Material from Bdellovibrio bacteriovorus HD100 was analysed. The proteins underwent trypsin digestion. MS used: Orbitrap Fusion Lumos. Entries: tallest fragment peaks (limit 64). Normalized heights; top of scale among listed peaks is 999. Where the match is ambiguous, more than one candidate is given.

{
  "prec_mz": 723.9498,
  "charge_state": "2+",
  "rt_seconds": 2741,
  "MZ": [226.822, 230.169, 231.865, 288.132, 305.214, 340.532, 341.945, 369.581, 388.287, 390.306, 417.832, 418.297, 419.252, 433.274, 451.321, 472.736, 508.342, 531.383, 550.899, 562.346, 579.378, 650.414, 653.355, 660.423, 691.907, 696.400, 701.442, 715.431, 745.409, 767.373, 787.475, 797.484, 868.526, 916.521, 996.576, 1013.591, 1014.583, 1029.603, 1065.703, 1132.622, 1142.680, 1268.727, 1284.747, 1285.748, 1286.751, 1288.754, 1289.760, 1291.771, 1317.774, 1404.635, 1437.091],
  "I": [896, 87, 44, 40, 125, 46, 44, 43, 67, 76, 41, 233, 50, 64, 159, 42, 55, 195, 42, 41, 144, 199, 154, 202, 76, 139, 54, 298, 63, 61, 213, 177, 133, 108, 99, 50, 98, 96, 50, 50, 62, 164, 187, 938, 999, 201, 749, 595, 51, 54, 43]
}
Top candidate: (tmtpro)-LIEHAQK(tmtpro) (confidence 99%)
Modified residues: a TMTpro tag on the N-terminus and a TMTpro tag on K7 | Formula: C53[13C]14H113N13[15N]4O17 | Monoisotopic mass: 1445.8851 Da | Mass error: -0.1 ppm | Matched intensity: 28% | Precursor neutral mass: 1445.885 Da
Fragment assignments: 305.214 [whole tag], 390.306 [a1], 418.297 [b1], 451.321 [y1], 531.383 [b2], 562.346 [y2-NH3], 579.378 [y2], 650.414 [y3], 660.423 [b3], 715.431 [precursor-NH3++], 787.475 [y4], 797.484 [b4], 868.526 [b5], 916.521 [y5], 996.576 [b6], 1029.603 [y6]